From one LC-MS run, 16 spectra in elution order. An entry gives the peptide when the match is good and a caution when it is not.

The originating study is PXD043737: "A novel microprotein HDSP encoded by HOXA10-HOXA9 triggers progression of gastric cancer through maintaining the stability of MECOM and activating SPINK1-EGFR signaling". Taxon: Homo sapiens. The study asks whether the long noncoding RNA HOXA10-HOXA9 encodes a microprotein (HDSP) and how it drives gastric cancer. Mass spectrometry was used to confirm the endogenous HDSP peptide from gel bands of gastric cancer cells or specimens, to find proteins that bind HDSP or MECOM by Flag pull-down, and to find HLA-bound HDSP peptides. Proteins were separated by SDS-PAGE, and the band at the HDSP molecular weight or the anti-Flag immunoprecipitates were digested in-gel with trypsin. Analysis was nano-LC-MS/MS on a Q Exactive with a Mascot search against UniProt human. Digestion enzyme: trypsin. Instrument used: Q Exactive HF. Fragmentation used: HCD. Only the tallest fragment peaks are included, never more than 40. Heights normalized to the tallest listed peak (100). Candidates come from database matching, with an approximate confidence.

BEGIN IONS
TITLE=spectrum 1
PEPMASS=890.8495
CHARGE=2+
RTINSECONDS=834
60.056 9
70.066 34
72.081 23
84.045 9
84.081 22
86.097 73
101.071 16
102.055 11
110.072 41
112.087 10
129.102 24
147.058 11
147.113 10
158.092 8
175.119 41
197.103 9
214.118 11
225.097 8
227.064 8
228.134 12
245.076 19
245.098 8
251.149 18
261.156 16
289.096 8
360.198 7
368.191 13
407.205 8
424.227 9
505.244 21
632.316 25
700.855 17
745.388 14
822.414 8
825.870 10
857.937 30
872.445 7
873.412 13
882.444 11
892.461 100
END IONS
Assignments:
147.113  y1 +K
261.156  y2 +N
505.244  y4 +PM[+15.9949]
245.076  b2 +ED
129.102  y1-H2O
227.064  b2-H2O
102.055  a1
70.066  imm(P)
84.045  imm(E-H2O)
84.081  imm(K-NH3)
86.097  imm(L/I)
101.071  imm(Q)
Rank 1: EDLNC[+71.0371]QEEEDPM[+15.9949]NK (prob. 90%)
Mods: propionamide on C5 and oxidation on M12 | Formula: C69H109N19O32S2 | Precursor mass error: -4.7 ppm | Protein match: Eukaryotic translation initiation factor 3 subunit G (EIF3G, O75821) | Observed mass: 1779.684 Da

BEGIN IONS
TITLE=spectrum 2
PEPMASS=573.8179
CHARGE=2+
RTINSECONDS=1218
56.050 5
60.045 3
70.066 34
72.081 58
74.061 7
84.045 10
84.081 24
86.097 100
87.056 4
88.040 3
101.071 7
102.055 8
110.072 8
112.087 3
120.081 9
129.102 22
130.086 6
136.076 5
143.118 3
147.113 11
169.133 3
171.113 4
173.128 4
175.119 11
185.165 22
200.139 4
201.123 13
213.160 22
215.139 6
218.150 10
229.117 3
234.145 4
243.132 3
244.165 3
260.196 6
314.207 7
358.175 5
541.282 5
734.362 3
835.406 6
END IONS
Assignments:
175.119  y1 +R
734.362  y6
835.406  y7 +T
213.160  b2 +VL
185.165  a2
173.128  internal VT-CO
201.123  internal VT
314.207  internal LVT
72.081  imm(V)
74.061  imm(T)
86.097  imm(L/I)
87.056  imm(N)
112.087  imm(R-NH3)
Rank 1: VLVTTNVC[+71.0371]AR (prob. 90%)
Mods: propionamide on C8 | Formula: C48H87N15O15S | Precursor mass error: -1.2 ppm | Observed mass: 1145.621 Da

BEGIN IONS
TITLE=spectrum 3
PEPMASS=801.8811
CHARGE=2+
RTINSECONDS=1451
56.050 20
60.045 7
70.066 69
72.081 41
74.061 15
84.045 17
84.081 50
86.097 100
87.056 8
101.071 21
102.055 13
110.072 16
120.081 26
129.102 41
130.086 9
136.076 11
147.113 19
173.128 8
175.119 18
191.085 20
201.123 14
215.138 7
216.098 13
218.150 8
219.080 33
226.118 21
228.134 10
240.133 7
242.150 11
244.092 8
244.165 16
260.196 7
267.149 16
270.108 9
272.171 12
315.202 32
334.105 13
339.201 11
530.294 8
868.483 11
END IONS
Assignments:
147.113  y1 +K
218.150  y2 +A
315.202  y3 +P
530.294  y5 +SQ
868.483  y8 +PQI
219.080  b2 +M[+15.9949]A
334.105  b3 +D
129.102  y1-H2O
130.086  y1-NH3
201.123  y2-NH3
270.108  b3-CH4SO
191.085  a2
216.098  internal SQ
226.118  internal PQ
228.134  internal GGL
242.150  internal QI
339.201  internal LPQ
60.045  imm(S)
70.066  imm(P)
84.045  imm(Q-NH3)
84.081  imm(K-NH3)
86.097  imm(L/I)
101.071  imm(Q)
Rank 1: M[+15.9949]ADC[+71.0371]GGLPQISQPAK (prob. 99%)
Mods: oxidation on M1 and propionamide on C4 | Formula: C66H111N19O23S2 | Precursor mass error: -4.1 ppm | Protein match: Protein NDRG1 (NDRG1, Q92597) | Observed mass: 1601.748 Da

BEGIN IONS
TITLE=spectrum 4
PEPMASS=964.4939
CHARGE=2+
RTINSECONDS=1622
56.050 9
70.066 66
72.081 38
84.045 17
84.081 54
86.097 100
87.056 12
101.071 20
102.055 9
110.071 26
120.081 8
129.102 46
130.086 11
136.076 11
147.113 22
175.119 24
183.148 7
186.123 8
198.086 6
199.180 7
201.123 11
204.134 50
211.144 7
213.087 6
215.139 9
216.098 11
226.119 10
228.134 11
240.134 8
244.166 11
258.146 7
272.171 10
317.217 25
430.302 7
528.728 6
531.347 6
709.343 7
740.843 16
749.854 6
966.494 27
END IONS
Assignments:
147.113  y1 +K
204.134  y2 +G
317.217  y3 +I
430.302  y4 +L
531.347  y5 +T
528.728  b9 2+
749.854  b13 2+
129.102  y1-H2O
130.086  y1-NH3
186.123  y2-H2O
740.843  b13-H2O 2+
198.086  internal TN-H2O
215.139  internal TL
216.098  internal TN
72.081  imm(V)
84.045  imm(E-H2O)
84.081  imm(K-NH3)
86.097  imm(L/I)
87.056  imm(N)
101.071  imm(Q)
102.055  imm(E)
110.071  imm(H)
Rank 1: GTNDM[+15.9949]KQQHVIETLIGK (prob. 90%)
Mods: oxidation on M5 | Formula: C81H138N24O28S | Precursor mass error: -5.2 ppm | Protein match: T-complex protein 1 subunit epsilon (CCT5, P48643) | Observed mass: 1926.973 Da

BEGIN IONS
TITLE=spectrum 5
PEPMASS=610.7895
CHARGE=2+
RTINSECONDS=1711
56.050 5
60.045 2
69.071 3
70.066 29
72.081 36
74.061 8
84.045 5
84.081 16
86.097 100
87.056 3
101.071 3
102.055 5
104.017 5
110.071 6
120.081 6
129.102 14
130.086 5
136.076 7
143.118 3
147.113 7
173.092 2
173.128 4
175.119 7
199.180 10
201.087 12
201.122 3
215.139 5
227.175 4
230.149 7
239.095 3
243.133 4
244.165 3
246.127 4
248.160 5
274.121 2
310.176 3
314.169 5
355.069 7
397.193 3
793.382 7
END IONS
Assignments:
147.113  y1 +K
310.176  y2 +Y
274.121  b2 +VC[+71.0371]
129.102  y1-H2O
130.086  y1-NH3
246.127  a2
72.081  imm(V)
84.081  imm(K-NH3)
86.097  imm(L/I)
136.076  imm(Y)
Rank 1: VC[+71.0371]M[+15.9949]VYDLYK (prob. 90%)
Mods: propionamide on C2 and oxidation on M3 | Formula: C55H85N11O16S2 | Precursor mass error: +2.2 ppm | Protein match: Bifunctional purine biosynthesis protein ATIC (ATIC, P31939) | Observed mass: 1219.564 Da

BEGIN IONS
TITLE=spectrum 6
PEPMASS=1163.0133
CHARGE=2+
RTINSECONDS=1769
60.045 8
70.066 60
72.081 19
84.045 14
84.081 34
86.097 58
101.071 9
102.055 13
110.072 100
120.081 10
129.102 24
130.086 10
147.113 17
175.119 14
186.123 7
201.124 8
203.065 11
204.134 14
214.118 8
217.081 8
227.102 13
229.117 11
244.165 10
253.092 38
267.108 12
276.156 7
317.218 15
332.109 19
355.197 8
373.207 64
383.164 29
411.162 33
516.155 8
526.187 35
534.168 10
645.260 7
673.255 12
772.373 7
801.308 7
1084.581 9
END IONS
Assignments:
147.113  y1 +K
204.134  y2 +G
317.218  y3 +L
411.162  b4
526.187  b5 +D
673.255  b6 +F
801.308  b8 +GA
129.102  y1-H2O
130.086  y1-NH3
186.123  y2-H2O
60.045  a1
383.164  a4
645.260  a6
84.045  imm(E-H2O)
84.081  imm(K-NH3)
86.097  imm(L/I)
102.055  imm(E)
110.072  imm(H)
120.081  imm(F)
Rank 1: SGEHDFGAAFDGDGDRNM[+15.9949]ILGK (prob. 90%)
Mods: oxidation on M18 | Formula: C97H145N29O36S | Precursor mass error: -0.3 ppm | Protein match: Phosphoglucomutase-1 (PGM1, P36871) | Observed mass: 2324.012 Da

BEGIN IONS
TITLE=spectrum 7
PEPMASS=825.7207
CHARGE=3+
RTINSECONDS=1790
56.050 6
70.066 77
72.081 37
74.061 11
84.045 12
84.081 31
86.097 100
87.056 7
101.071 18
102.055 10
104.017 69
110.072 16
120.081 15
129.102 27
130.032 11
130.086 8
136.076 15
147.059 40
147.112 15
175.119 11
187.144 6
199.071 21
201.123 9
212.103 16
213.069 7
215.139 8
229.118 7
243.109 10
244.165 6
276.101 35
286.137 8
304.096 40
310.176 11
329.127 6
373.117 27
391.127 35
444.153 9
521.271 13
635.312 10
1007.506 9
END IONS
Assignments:
147.112  y1 +K
74.061  y1 2+
310.176  y2 +Y
521.271  y4 +PN
635.312  y5 +N
1007.506  y17 2+
304.096  b2 +C[+71.0371]E
391.127  b3 +S
129.102  y1-H2O
130.086  y1-NH3
373.117  b3-H2O
444.153  b4-H2O
147.059  a1
276.101  a2
201.123  internal ID-CO
212.103  internal NP
229.118  internal ID
329.127  internal PGC[+71.0371]
70.066  imm(P)
72.081  imm(V)
84.045  imm(E-H2O)
84.081  imm(K-NH3)
86.097  imm(L/I)
87.056  imm(N)
101.071  imm(Q)
102.055  imm(E)
136.076  imm(Y)
Rank 1: C[+71.0371]ESAPGC[+71.0371]GVWQRPVIDNPNYK (prob. 90%)
Mods: propionamide on C1 and propionamide on C7 | Formula: C107H163N31O33S2 | Precursor mass error: -2.8 ppm | Protein match: Calnexin (CANX, P27824) | Observed mass: 2474.140 Da

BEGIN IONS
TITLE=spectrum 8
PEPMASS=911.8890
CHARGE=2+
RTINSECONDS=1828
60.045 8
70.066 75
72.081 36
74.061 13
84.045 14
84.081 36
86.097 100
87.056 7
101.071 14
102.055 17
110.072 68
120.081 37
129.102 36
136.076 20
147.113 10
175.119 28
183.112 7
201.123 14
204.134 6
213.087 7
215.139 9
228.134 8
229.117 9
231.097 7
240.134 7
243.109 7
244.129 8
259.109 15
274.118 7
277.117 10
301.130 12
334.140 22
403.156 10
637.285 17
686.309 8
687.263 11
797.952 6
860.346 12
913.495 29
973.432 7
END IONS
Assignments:
175.119  y1 +R
686.309  y6
860.346  y7 +C[+71.0371]
973.432  y8 +L
637.285  y10 2+ +HY
277.117  b2 +[+42.0106]-SF
334.140  b3 +G
687.263  b6 +SEH
259.109  b2-H2O
403.156  b4-H2O
102.055  a1
301.130  internal HY
60.045  imm(S)
84.045  imm(E-H2O)
86.097  imm(L/I)
110.072  imm(H)
120.081  imm(F)
136.076  imm(Y)
Rank 1: [+42.0106]-SFGSEHYLC[+71.0371]SSSSYR (prob. 99%)
Mods: acetylation on the N-terminus and propionamide on C9 | Formula: C78H111N21O28S | Precursor mass error: +0.3 ppm | Protein match: Alpha-internexin (INA, Q16352) | Observed mass: 1821.763 Da

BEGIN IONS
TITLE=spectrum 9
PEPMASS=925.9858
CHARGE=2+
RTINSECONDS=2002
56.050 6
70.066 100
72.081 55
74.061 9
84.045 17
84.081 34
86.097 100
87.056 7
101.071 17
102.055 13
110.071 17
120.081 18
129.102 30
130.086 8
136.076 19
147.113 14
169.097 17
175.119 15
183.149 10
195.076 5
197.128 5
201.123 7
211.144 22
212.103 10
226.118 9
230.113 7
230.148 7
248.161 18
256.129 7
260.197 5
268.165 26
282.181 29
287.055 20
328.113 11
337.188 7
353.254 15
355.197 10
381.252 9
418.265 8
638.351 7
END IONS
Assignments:
147.113  y1 +K
248.161  y2 +T
418.265  y4 +AV
638.351  y6 +GY
211.144  b2 +LP
282.181  b3 +A
381.252  b4 +V
129.102  y1-H2O
130.086  y1-NH3
230.148  y2-H2O
183.149  a2
353.254  a4
169.097  internal PA
201.123  internal VT
268.165  internal PAV
355.197  internal PAVS
70.066  imm(P)
72.081  imm(V)
74.061  imm(T)
84.081  imm(K-NH3)
86.097  imm(L/I)
136.076  imm(Y)
Rank 1: LPAVSSVAC[+71.0371]GASVGYAVTK (prob. 90%)
Mods: propionamide on C9 | Formula: C81H135N21O26S | Precursor mass error: -2.0 ppm | Protein match: Regulator of chromosome condensation (RCC1, P18754) | Observed mass: 1849.957 Da

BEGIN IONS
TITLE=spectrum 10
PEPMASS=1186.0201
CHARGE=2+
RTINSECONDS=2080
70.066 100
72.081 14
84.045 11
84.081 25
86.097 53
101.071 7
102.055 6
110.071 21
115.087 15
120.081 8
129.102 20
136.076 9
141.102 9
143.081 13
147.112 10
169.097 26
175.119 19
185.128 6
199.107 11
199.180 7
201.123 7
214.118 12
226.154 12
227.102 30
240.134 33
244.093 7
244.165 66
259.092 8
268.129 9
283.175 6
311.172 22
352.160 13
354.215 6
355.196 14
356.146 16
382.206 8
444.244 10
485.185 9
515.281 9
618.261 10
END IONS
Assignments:
147.112  y1 +K
244.165  y2 +P
444.244  y4 +AE
515.281  y5 +A
143.081  b2 +AA
214.118  b3 +A
311.172  b4 +P
382.206  b5 +A
129.102  y1-H2O
226.154  y2-H2O
355.196  y3-H2O
115.087  a2
283.175  a4
354.215  a5
141.102  internal AP-CO
169.097  internal AP
185.128  internal AL
199.107  internal PE-CO
227.102  internal PE
240.134  internal AAP
259.092  internal EE
356.146  internal PEE
485.185  internal PEEE
70.066  imm(P)
84.045  imm(E-H2O)
84.081  imm(K-NH3)
86.097  imm(L/I)
101.071  imm(Q)
102.055  imm(E)
Rank 1: AAAPAPEEEMDEC[+71.0371]EQALAAEPK (prob. 90%)
Mods: propionamide on C13 | Formula: C98H155N25O39S2 | Precursor mass error: -4.2 ppm | Protein match: Elongation factor 1-gamma (EEF1G, P26641) | Observed mass: 2370.026 Da

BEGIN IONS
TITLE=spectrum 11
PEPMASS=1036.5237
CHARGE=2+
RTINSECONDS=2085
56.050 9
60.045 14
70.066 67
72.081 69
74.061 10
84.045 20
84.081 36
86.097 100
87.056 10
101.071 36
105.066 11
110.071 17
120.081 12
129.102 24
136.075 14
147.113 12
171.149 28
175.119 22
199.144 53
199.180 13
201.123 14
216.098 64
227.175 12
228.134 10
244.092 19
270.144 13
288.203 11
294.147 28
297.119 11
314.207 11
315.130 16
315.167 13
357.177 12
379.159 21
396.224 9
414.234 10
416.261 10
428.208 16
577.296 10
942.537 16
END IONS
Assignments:
147.113  y1 +K
294.147  y2 +M[+15.9949]
199.144  b2 +VV
414.234  b4 +SQ
577.296  b5 +Y
129.102  y1-H2O
396.224  b4-H2O
171.149  a2
199.180  internal LL-CO
201.123  internal SL
216.098  internal SQ
227.175  internal LL
314.207  internal SLL
315.167  internal VSQ
379.159  internal SQY
60.045  imm(S)
70.066  imm(P)
72.081  imm(V)
84.045  imm(Q-NH3)
84.081  imm(K-NH3)
86.097  imm(L/I)
87.056  imm(N)
101.071  imm(Q)
136.075  imm(Y)
Rank 1: VVSQYSSLLSPM[+15.9949]SVNAVM[+15.9949]K (prob. 90%)
Mods: oxidation on M12 and oxidation on M18 | Formula: C89H150N22O30S2 | Precursor mass error: -0.1 ppm | Protein match: T-complex protein 1 subunit delta (CCT4, P50991) | Observed mass: 2071.033 Da

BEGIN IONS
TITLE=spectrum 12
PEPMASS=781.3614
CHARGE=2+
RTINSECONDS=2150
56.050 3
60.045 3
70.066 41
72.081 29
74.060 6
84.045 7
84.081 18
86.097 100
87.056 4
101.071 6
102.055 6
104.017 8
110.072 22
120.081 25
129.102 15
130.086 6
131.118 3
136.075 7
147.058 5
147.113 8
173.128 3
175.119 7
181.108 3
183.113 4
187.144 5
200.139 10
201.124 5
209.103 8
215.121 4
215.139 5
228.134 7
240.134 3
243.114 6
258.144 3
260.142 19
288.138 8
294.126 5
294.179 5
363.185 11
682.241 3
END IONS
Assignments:
147.113  y1 +K
363.185  y3 +SE
288.138  b2 +LC[+71.0371]
129.102  y1-H2O
130.086  y1-NH3
258.144  y2-H2O
260.142  a2
173.128  internal IS-CO
183.113  internal IS-H2O
187.144  internal TI-CO
201.124  internal IS
215.139  internal TI
60.045  imm(S)
74.060  imm(T)
84.045  imm(E-H2O)
84.081  imm(K-NH3)
86.097  imm(L/I)
87.056  imm(N)
102.055  imm(E)
120.081  imm(F)
Rank 1: LC[+71.0371]FDNSFSTISEK (prob. 90%)
Mods: propionamide on C2 | Formula: C68H104N16O24S | Precursor mass error: -3.0 ppm | Protein match: Transmembrane emp24 domain-containing protein 1 (TMED1, Q13445) | Observed mass: 1560.708 Da

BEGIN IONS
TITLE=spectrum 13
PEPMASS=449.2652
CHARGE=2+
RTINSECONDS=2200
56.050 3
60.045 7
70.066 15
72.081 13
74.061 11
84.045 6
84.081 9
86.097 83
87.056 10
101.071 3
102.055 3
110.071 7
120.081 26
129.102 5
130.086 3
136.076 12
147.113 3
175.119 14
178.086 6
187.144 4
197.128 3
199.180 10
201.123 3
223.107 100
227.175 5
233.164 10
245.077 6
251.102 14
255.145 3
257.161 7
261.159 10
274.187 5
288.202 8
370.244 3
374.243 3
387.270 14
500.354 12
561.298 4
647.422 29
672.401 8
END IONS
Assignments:
175.119  y1 +R
274.187  y2 +V
387.270  y3 +I
500.354  y4 +L
647.422  y5 +F
251.102  b2 +SY
257.161  y2-NH3
370.244  y3-NH3
60.045  a1
223.107  a2
199.180  internal LI-CO
227.175  internal LI
233.164  internal FL-CO
261.159  internal FL
374.243  internal FLI
72.081  imm(V)
86.097  imm(L/I)
120.081  imm(F)
136.076  imm(Y)
Rank 1: SYFLIVR (prob. 99%)
Mods: none | Formula: C44H68N10O10 | Precursor mass error: +4.3 ppm | Protein match: Dynamin-1-like protein (DNM1L, O00429) | Observed mass: 896.516 Da

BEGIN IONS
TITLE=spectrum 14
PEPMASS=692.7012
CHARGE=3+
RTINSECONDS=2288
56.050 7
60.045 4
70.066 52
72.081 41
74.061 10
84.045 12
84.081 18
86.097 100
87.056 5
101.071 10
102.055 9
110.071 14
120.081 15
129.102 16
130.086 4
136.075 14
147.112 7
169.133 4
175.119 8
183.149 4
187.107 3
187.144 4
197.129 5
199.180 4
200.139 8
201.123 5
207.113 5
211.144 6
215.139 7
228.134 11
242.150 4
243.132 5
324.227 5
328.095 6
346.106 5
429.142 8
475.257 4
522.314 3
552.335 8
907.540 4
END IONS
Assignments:
175.119  y1 +R
522.314  y4 +PHL
907.540  y8
552.335  y10 2+ +PV
346.106  b3 +[-17.0265]-QSM[+15.9949]
328.095  b3-H2O
429.142  b4-H2O
84.045  a1
169.133  internal PV-CO
187.144  internal TL-CO
197.129  internal PV
200.139  internal LN-CO
201.123  internal SL
215.139  internal TL
228.134  internal LN
60.045  imm(S)
70.066  imm(P)
72.081  imm(V)
74.061  imm(T)
84.081  imm(K-NH3)
86.097  imm(L/I)
87.056  imm(N)
101.071  imm(Q)
110.071  imm(H)
Rank 1: [-17.0265]-QSM[+15.9949]TLNLADPVGSLKPHLR (prob. 90%)
Mods: cyclisation to pyroglutamate on the N-terminus and oxidation on M3 | Formula: C90H150N26O28S | Precursor mass error: -0.8 ppm | Protein match: Transcription factor Jun (JUN, P05412) | Observed mass: 2075.082 Da

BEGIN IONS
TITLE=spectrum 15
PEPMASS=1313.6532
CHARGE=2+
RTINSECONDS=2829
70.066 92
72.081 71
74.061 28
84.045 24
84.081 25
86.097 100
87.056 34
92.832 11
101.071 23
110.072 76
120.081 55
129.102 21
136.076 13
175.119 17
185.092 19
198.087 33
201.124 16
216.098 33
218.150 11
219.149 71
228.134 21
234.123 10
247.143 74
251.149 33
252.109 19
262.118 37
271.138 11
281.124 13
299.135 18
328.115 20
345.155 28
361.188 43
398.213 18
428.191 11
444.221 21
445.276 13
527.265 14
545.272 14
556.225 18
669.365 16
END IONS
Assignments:
218.150  y2 +AK
445.276  y4 +NI
669.365  y6 +SH
247.143  b2 +VF
361.188  b3 +N
129.102  y1-H2O
201.124  y2-NH3
444.221  b4-H2O
545.272  b5-H2O
219.149  a2
198.087  internal NT-H2O
216.098  internal NT
228.134  internal NI
234.123  internal FN-CO
251.149  internal LH
252.109  internal HN
262.118  internal FN
328.115  internal PDD
556.225  internal PDDLD
70.066  imm(P)
72.081  imm(V)
74.061  imm(T)
84.081  imm(K-NH3)
86.097  imm(L/I)
87.056  imm(N)
110.072  imm(H)
120.081  imm(F)
136.076  imm(Y)
Rank 1: VFNTTPDDLDLHVIYDVSHNIAK (prob. 60%); alternatively something unlisted (prob. 40%)
Observed mass: 2625.292 Da

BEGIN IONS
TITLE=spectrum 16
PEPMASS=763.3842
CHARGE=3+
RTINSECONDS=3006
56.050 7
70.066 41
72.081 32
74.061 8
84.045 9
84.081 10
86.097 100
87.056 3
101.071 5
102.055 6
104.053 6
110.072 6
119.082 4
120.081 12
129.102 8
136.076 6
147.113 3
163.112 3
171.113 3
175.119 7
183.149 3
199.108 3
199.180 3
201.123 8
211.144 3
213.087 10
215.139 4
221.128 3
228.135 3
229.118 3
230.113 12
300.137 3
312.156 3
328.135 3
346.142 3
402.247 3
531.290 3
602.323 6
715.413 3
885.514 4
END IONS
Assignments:
175.119  y1 +R
402.247  y4 +AGV
531.290  y5 +E
602.323  y6 +A
715.413  y7 +L
885.514  y9 +GL
230.113  b2 +TQ
213.087  b2-NH3
74.061  a1
171.113  internal IG
183.149  internal LP-CO
199.108  internal PT
211.144  internal LP
228.135  internal AGV
70.066  imm(P)
72.081  imm(V)
84.045  imm(E-H2O)
86.097  imm(L/I)
101.071  imm(Q)
102.055  imm(E)
104.053  imm(M)
Rank 1: TQTSDPAM[+15.9949]LPTMIGLLAEAGVR (prob. 50%); alternatively TQTSDPAMLPTM[+15.9949]IGLLAEAGVR (prob. 40%)
The fragments leave the site open.
Protein match: D-3-phosphoglycerate dehydrogenase (PHGDH, O43175) | Observed mass: 2287.131 Da